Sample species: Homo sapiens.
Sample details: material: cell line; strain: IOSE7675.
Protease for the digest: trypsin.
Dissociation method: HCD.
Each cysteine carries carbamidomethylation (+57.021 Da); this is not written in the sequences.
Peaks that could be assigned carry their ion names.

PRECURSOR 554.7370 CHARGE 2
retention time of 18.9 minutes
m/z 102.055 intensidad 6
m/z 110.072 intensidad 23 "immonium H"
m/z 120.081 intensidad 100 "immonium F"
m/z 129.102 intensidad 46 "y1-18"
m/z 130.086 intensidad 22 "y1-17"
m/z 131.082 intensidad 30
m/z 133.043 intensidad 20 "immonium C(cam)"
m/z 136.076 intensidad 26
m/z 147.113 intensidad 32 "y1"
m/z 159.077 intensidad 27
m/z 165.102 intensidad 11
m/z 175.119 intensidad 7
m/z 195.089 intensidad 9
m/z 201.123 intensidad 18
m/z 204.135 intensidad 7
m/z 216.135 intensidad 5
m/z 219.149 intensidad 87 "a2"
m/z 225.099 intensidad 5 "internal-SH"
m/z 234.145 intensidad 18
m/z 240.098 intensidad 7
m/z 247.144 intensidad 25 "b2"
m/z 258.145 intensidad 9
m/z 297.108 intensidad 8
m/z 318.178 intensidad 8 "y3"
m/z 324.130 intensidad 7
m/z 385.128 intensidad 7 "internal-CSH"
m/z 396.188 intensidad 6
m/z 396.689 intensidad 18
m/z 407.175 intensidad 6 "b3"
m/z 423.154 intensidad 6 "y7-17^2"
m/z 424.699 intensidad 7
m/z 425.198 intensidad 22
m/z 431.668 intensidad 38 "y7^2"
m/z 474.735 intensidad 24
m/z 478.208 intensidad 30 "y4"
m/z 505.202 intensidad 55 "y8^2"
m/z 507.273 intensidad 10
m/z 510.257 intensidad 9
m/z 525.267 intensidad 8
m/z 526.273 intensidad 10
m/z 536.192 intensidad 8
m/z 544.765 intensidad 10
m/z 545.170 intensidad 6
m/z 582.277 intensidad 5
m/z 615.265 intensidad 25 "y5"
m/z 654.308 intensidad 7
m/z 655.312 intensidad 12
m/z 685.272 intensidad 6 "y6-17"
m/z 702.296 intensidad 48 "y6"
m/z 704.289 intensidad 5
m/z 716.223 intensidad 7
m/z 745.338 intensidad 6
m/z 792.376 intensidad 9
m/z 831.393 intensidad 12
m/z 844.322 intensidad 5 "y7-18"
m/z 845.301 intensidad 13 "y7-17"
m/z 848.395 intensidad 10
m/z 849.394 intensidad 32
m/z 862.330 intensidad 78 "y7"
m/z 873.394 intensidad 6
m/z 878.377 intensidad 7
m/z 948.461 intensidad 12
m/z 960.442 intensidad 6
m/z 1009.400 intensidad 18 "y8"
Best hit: VFCSHCGNK, 99%
Chemical formula: C45H69N15O14S2; Calculated monoisotopic mass: 1107.4590 Da; Backbone bonds with an ion: 7 of 8; Protein match: RNA-binding protein NOB1 (NOB1, Q9ULX3); Taxon: Homo sapiens